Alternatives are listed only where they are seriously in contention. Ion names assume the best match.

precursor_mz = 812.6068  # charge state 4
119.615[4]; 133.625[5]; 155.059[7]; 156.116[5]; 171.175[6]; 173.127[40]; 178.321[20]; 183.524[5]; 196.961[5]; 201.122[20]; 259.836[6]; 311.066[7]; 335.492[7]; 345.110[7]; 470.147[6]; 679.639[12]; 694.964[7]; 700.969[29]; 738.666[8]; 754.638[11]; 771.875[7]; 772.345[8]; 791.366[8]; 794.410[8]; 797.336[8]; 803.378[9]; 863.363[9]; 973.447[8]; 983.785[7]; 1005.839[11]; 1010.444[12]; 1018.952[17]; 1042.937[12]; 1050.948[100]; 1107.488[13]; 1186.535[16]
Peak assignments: 1050.948 is y18 2+, 700.969 is y18 3+, 1107.488 is y19 2+, 738.666 is y19 3+, 772.345 is y20 3+, 1186.535 is y21 2+, 791.366 is y21 3+, 201.122 is b2, 1018.952 is y18-CH4SO 2+, 173.127 is a2
Possible identities:
- TVETNDDTGTLPGDEHLDQNAFDHPAM[+15.9949]YK, probability 60%
- another sequence or form, probability 40%
Neutral mass: 3246.398 Da

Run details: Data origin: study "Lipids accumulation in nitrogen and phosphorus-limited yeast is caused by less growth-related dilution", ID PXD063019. Species listed for the study: Yarrowia lipolytica and Rhodotorula toruloides. Experimental condition: strain: IFO0880; material: cells; method: label-free data-dependent acquisition, Orbitrap Fusion Lumos. Enzymatic digestion was performed using trypsin. Peptide fragmentation: HCD.